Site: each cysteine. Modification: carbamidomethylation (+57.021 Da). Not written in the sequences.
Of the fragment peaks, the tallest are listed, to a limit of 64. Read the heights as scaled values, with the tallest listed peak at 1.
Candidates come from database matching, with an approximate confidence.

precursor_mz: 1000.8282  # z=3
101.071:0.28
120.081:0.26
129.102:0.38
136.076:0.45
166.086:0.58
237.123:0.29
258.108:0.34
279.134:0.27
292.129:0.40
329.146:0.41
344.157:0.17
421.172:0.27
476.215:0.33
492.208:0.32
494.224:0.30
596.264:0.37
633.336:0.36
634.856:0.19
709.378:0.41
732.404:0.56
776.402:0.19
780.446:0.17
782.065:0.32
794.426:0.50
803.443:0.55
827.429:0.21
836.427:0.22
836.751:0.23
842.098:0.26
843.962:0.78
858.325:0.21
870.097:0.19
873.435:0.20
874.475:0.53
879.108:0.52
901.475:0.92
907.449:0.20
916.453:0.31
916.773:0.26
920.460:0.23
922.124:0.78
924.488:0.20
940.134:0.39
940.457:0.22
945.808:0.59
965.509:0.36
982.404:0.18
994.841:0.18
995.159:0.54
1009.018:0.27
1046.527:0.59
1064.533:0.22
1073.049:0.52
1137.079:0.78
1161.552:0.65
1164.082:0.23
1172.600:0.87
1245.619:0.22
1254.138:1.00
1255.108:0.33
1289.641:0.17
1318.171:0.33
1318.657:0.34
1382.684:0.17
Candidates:
- RYLAEVAAGDDKKGIVDQSQQAYQEAF (very high, 99%)
Molecular formula: C131H202N36O45
Calculated monoisotopic mass: 2999.4625 Da
Mass error: +0.1 ppm
Intensity explained: 67%
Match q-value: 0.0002
Protein's organism: Homo sapiens
Measured neutral mass: 2999.463 Da
Order taken from the database: R1-E5, G9-D10, G14-I15
Explained peaks: 101.071 is immonium Q; 120.081 is immonium F; 136.076 is immonium Y; 166.086 is y1; 237.123 is y2; 258.108 is QE internal; 292.129 is YQ internal; 329.146 is QEA internal; 344.157 is QSQ internal; 421.172 is YQE internal; 476.215 is y4-H2O; 492.208 is AYQE internal; 494.224 is y4; 633.336 is b5; 709.378 is b13 2+; 732.404 is b6; 794.426 is b15 2+; 803.443 is b7; 843.962 is b16 2+; 874.475 is b8; 901.475 is b17 2+; 920.460 is y16 2+; 965.509 is b18 2+; 995.159 is parent-NH3 3+; 1009.018 is b19 2+; 1046.527 is b10; 1064.533 is b20-NH3 2+; 1073.049 is b20 2+; 1137.079 is b21 2+; 1161.552 is b11; 1164.082 is b22-NH3 2+; 1172.600 is b22 2+; 1245.619 is b23-NH3 2+; 1254.138 is b23 2+; 1289.641 is b12; 1318.171 is b24 2+; 1382.684 is b25 2+

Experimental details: Source species: Homo sapiens. Recorded for this sample: material: prefrontal cortex, sarkosyl-insoluble filament extract; clinical group: FTLD-TDP type C; extract: sarkosyl-insoluble, chymotrypsin digest; fraction: 3. enzyme=chymotrypsin. The instrument was Q Exactive Plus, and the fragmentation method was HCD.